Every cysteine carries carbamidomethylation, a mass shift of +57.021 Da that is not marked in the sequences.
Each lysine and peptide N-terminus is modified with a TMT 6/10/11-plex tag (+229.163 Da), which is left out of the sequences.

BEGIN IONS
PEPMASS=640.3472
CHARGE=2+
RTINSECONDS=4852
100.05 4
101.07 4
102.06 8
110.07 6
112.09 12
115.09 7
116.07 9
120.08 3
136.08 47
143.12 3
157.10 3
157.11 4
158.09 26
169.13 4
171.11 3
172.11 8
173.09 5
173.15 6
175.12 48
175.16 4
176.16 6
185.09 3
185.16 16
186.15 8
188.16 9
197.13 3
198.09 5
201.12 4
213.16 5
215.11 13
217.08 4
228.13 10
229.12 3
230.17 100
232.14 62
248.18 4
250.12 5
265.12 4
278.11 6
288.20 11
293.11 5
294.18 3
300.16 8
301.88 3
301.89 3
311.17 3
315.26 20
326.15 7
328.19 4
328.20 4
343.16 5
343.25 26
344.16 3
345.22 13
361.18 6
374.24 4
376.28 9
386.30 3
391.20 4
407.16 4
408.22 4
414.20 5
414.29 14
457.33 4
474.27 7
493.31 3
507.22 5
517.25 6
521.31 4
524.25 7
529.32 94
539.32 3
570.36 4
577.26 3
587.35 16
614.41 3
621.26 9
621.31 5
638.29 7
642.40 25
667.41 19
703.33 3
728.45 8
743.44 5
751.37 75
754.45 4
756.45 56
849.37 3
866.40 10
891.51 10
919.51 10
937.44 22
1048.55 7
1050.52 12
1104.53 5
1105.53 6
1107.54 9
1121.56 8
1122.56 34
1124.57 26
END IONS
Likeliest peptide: LADINYEGR
Confidence: 0.99
Also possible: none close
PTMs: only the fixed ones | Theoretical neutral mass: 1278.6771 Da | Share of listed intensity explained: 68% | Bonds covered: 8 of 8 | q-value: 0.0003 | From protein: Nuclear pore complex protein Nup98-Nup96 (Nup98, Q6PFD9) | Protein positions: 843-851 | Taxon: Mus musculus | Precursor neutral mass: 1278.680 Da
Peak annotations: {"imm E": 102.06, "imm R-NH3": 112.09, "imm Y": 136.08, "y1-H2O": 157.11, "y1-NH3": 158.09, "y1": 175.12, "internal DI-CO": 201.12, "y2-NH3": 215.11, "internal IN": 228.13, "internal DI": 229.12, "cleaved tag": 230.17, "y2": 232.14, "internal NY-CO": 250.12, "internal YE-CO": 265.12, "internal NY": 278.11, "internal YE": 293.11, "internal ADI": 300.16, "a1": 315.26, "internal DIN": 343.16, "b1": 343.25, "y3-NH3": 344.16, "y3": 361.18, "a2": 386.30, "internal INY": 391.20, "internal NYE": 407.16, "internal ADIN": 414.20, "b2": 414.29, "y4-NH3": 507.22, "y4": 524.25, "b3": 529.32, "a4": 614.41, "y5-NH3": 621.26, "y5": 638.29, "b4": 642.40, "a5": 728.45, "y6": 751.37, "b5": 756.45, "y7-NH3": 849.37, "y7": 866.40, "a6": 891.51, "b6": 919.51, "y8": 937.44, "b7": 1048.55}

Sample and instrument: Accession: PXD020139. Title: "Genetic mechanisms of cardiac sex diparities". Derived from Mus musculus. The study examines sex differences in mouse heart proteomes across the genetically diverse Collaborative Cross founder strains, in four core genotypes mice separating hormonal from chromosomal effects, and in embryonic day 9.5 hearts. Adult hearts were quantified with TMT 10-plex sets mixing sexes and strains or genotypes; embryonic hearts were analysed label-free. Sample details: material: heart; mixed conditions: sexes and strains or genotypes in one TMT set; fraction: 3. The digesting enzyme was trypsin. Setup: Q Exactive HF, HCD.